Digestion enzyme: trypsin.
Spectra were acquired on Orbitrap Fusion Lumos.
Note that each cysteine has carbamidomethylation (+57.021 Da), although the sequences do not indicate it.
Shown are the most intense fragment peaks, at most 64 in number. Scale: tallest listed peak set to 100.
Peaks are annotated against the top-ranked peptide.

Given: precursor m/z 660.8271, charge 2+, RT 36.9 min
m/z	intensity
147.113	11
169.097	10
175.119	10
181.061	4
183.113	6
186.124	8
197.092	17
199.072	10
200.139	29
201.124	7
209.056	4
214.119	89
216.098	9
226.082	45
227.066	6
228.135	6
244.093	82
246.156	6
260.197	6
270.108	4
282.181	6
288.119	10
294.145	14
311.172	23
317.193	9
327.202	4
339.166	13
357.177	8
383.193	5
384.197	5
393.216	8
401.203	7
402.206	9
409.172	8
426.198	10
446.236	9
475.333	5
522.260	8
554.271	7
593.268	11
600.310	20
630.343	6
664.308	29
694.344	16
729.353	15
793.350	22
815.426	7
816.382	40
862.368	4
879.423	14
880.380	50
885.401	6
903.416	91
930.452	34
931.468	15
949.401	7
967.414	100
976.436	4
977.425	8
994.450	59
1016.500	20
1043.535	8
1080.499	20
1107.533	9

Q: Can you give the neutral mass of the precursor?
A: Result 1319.640 Da; calc: (m/z − 1.00728) × 2.

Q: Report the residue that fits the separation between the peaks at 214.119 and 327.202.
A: The separation is 113.083, consistent with leucine or isoleucine (L/I) at residue mass 113.084.

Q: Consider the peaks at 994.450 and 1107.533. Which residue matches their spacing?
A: Observed difference: 113.083. Matching residue: leucine or isoleucine (L/I). Residue mass: 113.084.

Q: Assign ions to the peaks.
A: y1 +K = 147.113, y3 +M(+15.99)V = 393.216, y4 +E = 522.260, y6 +TA = 694.344, y8 +GQ = 879.423, y9 +N(+0.98) = 994.450, y10 +I = 1107.533, y10++ = 554.271, b2 +VN = 214.119, b3 +I = 327.202, y6-CH4SO = 630.343, y6-NH3++ = 339.166, y8-CH4SO = 815.426, y9-CH4SO = 930.452, y9-H2O = 976.436, y9-NH3 = 977.425, y10-CH4SO = 1043.535, b2-NH3 = 197.092, a2 = 186.124

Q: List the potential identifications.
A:
#1 VNIN(+0.98)GQTAEM(+15.99)VK	0.99

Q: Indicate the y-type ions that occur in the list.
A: y1, y3, y4, y6, y8, y9 and y10.

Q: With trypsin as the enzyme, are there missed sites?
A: Missed sites: 0.